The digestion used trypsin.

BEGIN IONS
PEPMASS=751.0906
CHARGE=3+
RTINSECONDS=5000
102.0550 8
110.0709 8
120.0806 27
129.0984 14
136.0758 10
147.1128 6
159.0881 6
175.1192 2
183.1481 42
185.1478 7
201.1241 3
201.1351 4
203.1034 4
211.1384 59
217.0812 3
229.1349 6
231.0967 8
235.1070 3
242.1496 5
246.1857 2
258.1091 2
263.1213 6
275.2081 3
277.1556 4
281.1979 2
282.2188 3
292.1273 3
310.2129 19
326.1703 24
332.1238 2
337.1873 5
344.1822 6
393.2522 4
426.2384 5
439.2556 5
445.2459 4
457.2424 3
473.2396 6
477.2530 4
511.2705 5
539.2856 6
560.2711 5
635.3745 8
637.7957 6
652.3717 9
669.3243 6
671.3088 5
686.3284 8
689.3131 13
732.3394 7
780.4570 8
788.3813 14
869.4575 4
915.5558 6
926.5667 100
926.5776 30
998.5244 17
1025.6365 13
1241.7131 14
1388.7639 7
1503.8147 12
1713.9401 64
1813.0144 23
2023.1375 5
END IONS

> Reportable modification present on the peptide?
Yes, it is modified: acetylation on the N-terminus.

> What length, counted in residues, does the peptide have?
20 residues in total.

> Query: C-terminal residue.
K, lysine.

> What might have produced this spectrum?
{"[Acetyl]-SVPIVPIDFSEVPALEQLKK": "99%"}

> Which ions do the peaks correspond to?
a1 102.0550
imm F 120.0806
y1 147.1128
a2 201.1241
SE internal 217.0812
FS internal 235.1070
QL internal 242.1496
EQ internal 258.1091
y2 275.2081
VPI internal 310.2129
b3 326.1703
b4 439.2556
PIDF internal 473.2396
PALEQ internal 539.2856
PIDFS internal 560.2711
b6 635.3745
PIDFSE internal 689.3131
y8 926.5667
y9 1025.6365
y11 1241.7131
y12 1388.7639
y13 1503.8147
y15 1713.9401
y16 1813.0144
y18 2023.1375

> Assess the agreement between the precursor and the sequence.
Against the calculated m/z of 751.0910, the error is -0.5 ppm.

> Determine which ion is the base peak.
The peak at m/z 926.5667 belongs to y8, i.e. the last 8 residues (PALEQLKK), charge 1+.

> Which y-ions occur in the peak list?
y1, y2, y8, y9, y11, y12, y13, y15, y16 and y18.